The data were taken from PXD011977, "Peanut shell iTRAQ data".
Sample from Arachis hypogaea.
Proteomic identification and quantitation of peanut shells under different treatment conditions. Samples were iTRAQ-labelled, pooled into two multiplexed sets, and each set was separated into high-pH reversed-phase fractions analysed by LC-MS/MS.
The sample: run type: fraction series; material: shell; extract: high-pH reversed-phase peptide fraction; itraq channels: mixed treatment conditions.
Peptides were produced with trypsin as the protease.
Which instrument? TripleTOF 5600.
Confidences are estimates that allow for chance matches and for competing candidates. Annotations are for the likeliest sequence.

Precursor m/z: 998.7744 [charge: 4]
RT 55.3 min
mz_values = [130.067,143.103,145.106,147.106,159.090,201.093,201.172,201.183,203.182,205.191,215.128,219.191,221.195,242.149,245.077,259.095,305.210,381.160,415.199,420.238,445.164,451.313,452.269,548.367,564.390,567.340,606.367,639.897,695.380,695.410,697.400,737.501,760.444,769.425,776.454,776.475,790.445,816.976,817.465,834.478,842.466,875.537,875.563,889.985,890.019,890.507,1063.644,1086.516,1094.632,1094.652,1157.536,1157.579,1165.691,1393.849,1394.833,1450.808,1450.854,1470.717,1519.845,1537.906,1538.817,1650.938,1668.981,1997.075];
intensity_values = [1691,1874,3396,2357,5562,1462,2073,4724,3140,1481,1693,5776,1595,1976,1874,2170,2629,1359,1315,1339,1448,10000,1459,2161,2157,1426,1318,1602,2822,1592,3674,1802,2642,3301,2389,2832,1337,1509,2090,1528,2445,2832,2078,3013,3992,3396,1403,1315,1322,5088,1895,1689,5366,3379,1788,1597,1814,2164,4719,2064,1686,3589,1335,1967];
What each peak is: 451.31 is y1 | 695.38 is y3 | 842.47 is y4 | 1086.52 is y6 | 1157.58 is y7 | 1470.72 is y10 | 737.50 is b1 | 1094.65 is b4 | 1165.69 is b5 | 639.90 is b6++ | 697.40 is b7++ | 1450.85 is b8 | 769.43 is b9++ | 1650.94 is b10 | 890.02 is b11++ | 1519.85 is b9-H2O | 760.44 is b9-H2O++ | 816.98 is b10-H2O++ | 817.47 is b10-NH3++ | 242.15 is int. IQ | 245.08 is int. ED | 445.16 is int. DSNQ | 159.09 is imm W | 305.21 is intact tag
Peptide matches:
1. [+304.2054]-K[+304.2054]IEDAIDGSIQWLDSNQLAEADEFEDK[+304.2054] (0.99)
Modifications: an iTRAQ 8-plex tag on the N-terminus, an iTRAQ 8-plex tag on K1 and an iTRAQ 8-plex tag on K27
Calculated mass: 3991.0466 Da
Precursor mass error: +5.5 ppm
Matched intensity: 47%
Backbone bonds with an ion: 15 of 26
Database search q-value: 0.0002
Measured neutral mass: 3991.068 Da
Order not fixed by the main ion series: I2-D4, W12-Q17, L18-E20, D22-E23, E25-D26